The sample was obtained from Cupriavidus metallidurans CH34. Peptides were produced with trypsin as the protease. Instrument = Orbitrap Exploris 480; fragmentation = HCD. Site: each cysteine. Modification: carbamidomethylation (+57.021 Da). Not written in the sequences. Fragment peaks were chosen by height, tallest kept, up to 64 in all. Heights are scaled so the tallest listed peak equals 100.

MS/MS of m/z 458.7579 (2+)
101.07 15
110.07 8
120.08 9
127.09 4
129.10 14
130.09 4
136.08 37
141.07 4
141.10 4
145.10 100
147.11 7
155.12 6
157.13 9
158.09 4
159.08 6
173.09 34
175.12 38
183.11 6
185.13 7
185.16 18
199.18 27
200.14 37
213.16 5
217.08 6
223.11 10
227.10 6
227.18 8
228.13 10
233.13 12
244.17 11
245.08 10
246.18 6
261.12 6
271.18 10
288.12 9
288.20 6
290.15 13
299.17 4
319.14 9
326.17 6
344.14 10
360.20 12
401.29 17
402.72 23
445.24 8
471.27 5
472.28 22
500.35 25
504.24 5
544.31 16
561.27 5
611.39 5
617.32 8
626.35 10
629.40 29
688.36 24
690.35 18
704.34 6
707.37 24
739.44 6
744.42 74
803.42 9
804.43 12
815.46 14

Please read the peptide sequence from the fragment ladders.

With m/z 458.7579 and charge 2+, the precursor has a neutral mass of 915.501 Da.

Reading the y ions from the C-terminus, with water plus a proton (19.018) as the start:
y1 175.12: +156.10 = R
y2 288.20: +113.08 = L/I
y3 401.29: +113.09 = L/I
y4 500.35: +99.06 = V
y5 629.40: +129.05 = E
y6 744.42: +115.02 = D
y7 815.46: +71.04 = A
Beyond the last y ion, up to the whole peptide (MH+): 101.05 = T

The b ladder begins at 1.007 (a proton) and is read from the N-terminus:
b2 173.09: +172.08 = possibly A + T (order not shown)
b3 288.12: +115.03 = D

For the matched peptide, TADEVILR, the calculated mass is 915.503 Da. The steps do not tell L from I, so the letters chosen there are not shown by the ladders.

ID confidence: almost certain
Peak identities:
175.12	y1 +R
288.20	y2 +L
401.29	y3 +I
500.35	y4 +V
629.40	y5 +E
744.42	y6 +D
815.46	y7 +A
173.09	b2 +TA
288.12	b3 +D
158.09	y1-NH3
271.18	y2-NH3
611.39	y5-H2O
145.10	a2
344.14	DEV internal
Probable co-eluting peptide: NIAIVDDR [z=2] - b2 228.13, y2 290.15, b3 299.17, y4 504.24, y5 617.32, b6 626.35, y6 688.36